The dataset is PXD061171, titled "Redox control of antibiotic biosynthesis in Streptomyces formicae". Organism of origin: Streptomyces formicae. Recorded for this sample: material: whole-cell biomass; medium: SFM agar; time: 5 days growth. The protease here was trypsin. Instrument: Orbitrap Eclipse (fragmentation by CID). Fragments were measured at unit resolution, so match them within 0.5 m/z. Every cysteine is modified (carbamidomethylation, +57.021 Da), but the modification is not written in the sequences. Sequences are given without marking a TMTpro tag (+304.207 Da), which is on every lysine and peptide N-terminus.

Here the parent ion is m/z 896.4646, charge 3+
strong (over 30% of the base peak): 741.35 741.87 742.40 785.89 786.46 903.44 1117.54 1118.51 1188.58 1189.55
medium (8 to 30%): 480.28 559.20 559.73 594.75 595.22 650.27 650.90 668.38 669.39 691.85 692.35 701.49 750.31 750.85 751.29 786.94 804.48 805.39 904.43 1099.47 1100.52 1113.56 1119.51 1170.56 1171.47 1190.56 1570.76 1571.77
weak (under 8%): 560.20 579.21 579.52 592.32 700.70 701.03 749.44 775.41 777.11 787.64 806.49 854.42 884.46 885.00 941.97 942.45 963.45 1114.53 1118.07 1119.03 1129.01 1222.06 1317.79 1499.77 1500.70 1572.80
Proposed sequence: ATDPDVPIWTVAPGGTPEFWAR - probable
Chemical formula: C119[13C]7H184N28[15N]2O35
Explained intensity: 45%
Cleavages seen: 9 of 21
Source protein: Mycothiol-dependent maleylpyruvate isomerase metal-binding domain-containing protein (KY5_7816, A0A291QMW9)
Location: 154-175
Residues the ladder does not order: A1-D3, P4-D5, P7-I8, W9-V11, P13-G14, G15-T16, P17-E18, F19-R22
Fragment annotation:
  559.20 y10++
  579.52 y4
  592.32 b3
  594.75 y11++
  741.35 b11-H2O++
  750.31 b11++
  777.11 b12-H2O++
  785.89 b12++
  804.48 b5
  805.39 y6
  806.49 y6 iso1
  903.44 b6
  904.43 b6 iso1
  941.97 b16++
  963.45 y8
  1099.47 y10-H2O
  1100.52 y10-NH3
  1113.56 b8
  1114.53 b8 iso1
  1117.54 y10
  1170.56 y11-H2O
  1171.47 y11-NH3
  1188.58 y11
  1499.77 b11
  1500.70 b11 iso1
  1570.76 b12